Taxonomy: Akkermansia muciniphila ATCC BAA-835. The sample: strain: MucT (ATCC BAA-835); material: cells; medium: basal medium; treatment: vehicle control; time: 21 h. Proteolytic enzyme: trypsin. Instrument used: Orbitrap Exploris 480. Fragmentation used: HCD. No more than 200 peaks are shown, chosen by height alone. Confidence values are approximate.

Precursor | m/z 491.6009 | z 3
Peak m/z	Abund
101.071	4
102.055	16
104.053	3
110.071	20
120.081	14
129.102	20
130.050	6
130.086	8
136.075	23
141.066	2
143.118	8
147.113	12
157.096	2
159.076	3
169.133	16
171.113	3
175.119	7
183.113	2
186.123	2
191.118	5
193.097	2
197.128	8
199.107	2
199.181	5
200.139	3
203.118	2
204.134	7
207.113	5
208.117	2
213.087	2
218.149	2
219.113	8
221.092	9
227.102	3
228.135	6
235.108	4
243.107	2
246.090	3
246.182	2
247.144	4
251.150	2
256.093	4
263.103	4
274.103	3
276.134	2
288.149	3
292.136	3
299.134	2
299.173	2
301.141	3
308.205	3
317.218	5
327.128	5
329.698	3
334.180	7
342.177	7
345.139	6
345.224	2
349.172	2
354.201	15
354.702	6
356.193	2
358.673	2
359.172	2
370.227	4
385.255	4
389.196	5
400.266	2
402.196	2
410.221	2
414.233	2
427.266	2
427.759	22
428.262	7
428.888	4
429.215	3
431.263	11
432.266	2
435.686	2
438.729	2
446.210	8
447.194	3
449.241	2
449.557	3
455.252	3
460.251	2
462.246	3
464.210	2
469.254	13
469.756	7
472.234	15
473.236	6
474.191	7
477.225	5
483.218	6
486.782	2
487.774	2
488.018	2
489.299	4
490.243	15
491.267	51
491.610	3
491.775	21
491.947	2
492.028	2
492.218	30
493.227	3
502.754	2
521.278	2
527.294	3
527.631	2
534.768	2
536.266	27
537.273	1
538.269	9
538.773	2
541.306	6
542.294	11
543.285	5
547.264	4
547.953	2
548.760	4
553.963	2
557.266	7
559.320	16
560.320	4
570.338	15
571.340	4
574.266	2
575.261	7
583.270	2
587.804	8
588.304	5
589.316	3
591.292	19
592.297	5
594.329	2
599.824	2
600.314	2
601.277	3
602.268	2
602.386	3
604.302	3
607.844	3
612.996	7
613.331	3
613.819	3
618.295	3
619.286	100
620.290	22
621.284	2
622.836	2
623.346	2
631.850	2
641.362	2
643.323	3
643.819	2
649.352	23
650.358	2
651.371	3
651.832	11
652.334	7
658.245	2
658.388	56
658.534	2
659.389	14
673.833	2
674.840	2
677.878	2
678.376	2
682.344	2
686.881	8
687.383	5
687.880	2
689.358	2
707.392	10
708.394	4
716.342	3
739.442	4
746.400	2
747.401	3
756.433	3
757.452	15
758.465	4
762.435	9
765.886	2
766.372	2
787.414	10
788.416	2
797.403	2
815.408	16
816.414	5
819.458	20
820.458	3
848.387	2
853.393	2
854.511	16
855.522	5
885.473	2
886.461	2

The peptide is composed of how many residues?
It contains 13 residues.

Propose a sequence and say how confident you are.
{"RMTTEPVVQNLGK": 0.99}

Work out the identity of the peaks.
101.07 → Imm-Q
102.06 → Imm-E
104.05 → Imm-M
129.10 → y1-H2O
130.09 → y1-NH3
147.11 → y1
186.12 → y2-H2O
204.13 → y2
288.15 → b2
301.14 → b5-H2O^2
317.22 → y3
329.70 → y6^2
342.18 → int(VQN)
356.19 → int(QNL)
358.67 → b6^2
389.20 → b3
414.23 → y4-NH3
427.76 → y8^2
428.26 → y8^2+i
431.26 → y4
432.27 → y4+i
472.23 → b4-H2O
473.24 → b4-H2O+i
542.29 → y5-NH3
559.32 → y5
560.32 → y5+i
591.29 → a5
592.30 → a5+i
601.28 → b5-H2O
619.29 → b5
620.29 → b5+i
641.36 → y6-NH3
658.39 → y6
659.39 → y6+i
716.34 → b6
757.45 → y7
787.41 → a7
788.42 → a7+i
797.40 → b7-H2O
815.41 → b7
816.41 → b7+i
854.51 → y8
855.52 → y8+i
Probably mixed in: AVQVAMERGADGIR (3+), giving b2 171.11, y1 175.12, b3 299.17, y3 345.22, y4 460.25, b6 600.31